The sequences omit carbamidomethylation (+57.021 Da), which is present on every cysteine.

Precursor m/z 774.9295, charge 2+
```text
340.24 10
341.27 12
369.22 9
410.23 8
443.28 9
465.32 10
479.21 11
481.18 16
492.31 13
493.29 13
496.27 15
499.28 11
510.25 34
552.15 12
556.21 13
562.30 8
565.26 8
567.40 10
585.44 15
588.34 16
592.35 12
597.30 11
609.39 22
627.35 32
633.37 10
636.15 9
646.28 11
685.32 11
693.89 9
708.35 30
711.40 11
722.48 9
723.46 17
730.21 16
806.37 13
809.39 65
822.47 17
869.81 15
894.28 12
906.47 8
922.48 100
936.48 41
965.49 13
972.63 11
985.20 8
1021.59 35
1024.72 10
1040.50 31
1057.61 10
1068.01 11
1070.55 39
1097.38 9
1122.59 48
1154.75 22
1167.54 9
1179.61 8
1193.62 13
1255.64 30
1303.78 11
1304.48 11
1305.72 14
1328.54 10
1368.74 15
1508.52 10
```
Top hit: INQATVITNINYGK
Confidence: 99%
Modified residues: none
Precursor mass error: +8.8 ppm
Matched intensity: 40%
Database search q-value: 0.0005
Neutral mass: 1547.844 Da
Order not shown by the fragments: I1-Q3, N9-I10, N11-K14
Explained peaks: 410.23 (b4-NH3), 481.18 (y4), 510.25 (b5-H2O), 562.30 (y10^2), 597.30 (y11^2), 609.39 (b6-H2O), 627.35 (b6), 708.35 (y6), 722.48 (b7-H2O), 723.46 (b7-NH3), 809.39 (y7), 922.48 (y8), 1021.59 (y9), 1122.59 (y10), 1193.62 (y11)

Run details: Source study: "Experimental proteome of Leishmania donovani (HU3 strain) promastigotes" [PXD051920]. The specimen is from Leishmania donovani. Sample details: strain: HU3; material: promastigote cells; time: mid-logarithmic growth phase; medium: RPMI with 10% fetal bovine serum and hemin. The protein sample was treated with trypsin for digestion. Which instrument? LTQ Orbitrap Velos. MS2 resolution: low (0.5 m/z tolerance).